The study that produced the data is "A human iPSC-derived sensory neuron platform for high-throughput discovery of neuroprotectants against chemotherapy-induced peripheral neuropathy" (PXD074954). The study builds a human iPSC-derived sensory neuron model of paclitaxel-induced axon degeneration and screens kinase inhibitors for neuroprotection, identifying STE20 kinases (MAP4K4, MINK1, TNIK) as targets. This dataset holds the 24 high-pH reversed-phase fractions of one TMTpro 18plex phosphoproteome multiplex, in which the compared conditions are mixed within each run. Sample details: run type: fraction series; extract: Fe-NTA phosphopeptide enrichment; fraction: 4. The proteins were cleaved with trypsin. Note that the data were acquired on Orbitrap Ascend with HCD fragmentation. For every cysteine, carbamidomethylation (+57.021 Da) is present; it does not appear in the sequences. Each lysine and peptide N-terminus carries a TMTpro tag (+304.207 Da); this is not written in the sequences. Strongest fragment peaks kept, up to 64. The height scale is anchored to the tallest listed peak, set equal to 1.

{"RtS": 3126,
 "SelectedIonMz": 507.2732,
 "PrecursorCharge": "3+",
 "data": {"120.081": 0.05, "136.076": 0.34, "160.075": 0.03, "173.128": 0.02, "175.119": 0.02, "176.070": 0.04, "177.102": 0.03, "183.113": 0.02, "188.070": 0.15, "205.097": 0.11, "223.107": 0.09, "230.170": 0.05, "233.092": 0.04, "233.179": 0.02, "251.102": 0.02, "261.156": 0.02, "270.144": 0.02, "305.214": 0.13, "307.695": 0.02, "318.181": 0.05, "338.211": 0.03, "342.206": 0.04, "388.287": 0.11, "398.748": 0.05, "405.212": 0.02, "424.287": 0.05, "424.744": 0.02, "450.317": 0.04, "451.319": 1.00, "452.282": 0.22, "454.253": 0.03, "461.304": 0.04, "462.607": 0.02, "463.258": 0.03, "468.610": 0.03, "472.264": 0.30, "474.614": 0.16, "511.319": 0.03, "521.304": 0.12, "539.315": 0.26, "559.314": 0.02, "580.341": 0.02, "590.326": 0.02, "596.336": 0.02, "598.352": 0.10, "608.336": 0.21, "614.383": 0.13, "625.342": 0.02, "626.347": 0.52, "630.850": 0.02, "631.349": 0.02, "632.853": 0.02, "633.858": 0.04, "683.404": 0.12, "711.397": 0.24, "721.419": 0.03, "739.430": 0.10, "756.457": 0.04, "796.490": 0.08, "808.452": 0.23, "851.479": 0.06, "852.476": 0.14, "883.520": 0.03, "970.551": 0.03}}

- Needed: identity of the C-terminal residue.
  The residue is lysine (K).

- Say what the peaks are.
  451.319 y1
614.383 y2
307.695 y2^2
452.282 b1
539.315 b2
626.347 b3
739.430 b4
683.404 y3-H3PO4
342.206 y3-H3PO4^2
796.490 y4-H3PO4
398.748 y4-H3PO4^2
883.520 y5-H3PO4
970.551 y6-H3PO4
521.304 b2-H2O
608.336 b3-H2O
721.419 b4-H2O
808.452 b5-H3PO4
424.287 a1
511.319 a2
598.352 a3
474.614 precursor-H3PO4^3
120.081 imm F
136.076 imm Y
305.214 whole tag

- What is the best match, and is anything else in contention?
  FSSLS[+79.9663]YK
Confidence in the match: 0.99

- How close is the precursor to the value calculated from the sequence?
  The calculated value is m/z 507.2733, and the resulting error is -0.2 ppm.

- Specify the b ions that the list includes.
  b1, b2, b3 and b4.

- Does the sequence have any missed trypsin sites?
  No missed cleavages.

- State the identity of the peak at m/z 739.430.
  m/z 739.430 corresponds to b4, i.e. the first 4 residues (FSSL), charge 1+.